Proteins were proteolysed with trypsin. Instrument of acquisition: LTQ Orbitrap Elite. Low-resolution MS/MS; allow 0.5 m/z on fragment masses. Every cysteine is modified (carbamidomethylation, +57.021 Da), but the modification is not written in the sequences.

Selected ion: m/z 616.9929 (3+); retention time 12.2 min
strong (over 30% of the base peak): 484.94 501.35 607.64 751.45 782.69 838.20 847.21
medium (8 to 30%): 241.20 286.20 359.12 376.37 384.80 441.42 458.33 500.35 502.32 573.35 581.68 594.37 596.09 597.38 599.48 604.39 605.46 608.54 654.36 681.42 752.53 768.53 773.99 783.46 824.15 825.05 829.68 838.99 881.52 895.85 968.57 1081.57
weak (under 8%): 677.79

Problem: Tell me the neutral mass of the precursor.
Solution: 1847.957 Da, found by subtracting 1.00728 from the m/z and multiplying the difference by 3.

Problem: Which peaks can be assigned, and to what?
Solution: 768.53 (y6), 677.79 (y12^2+), 782.69 (y14^2+), 847.21 (y15^2+), 286.20 (b2), 681.42 (b6), 1081.57 (b10), 838.20 (b15^2+), 654.36 (y5-17), 751.45 (y6-17), 441.42 (b8^2+ or y7^2+), 484.94 (y8^2+ or b9^2+), 881.52 (y7 or b8), 968.57 (y8 or b9)

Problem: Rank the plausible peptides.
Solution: {"REPLNAAESIPPRNER": "99%"}

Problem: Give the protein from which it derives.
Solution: Potassium voltage-gated channel, putative (Tb10.61.0090, Q387P8), residues 284 to 299.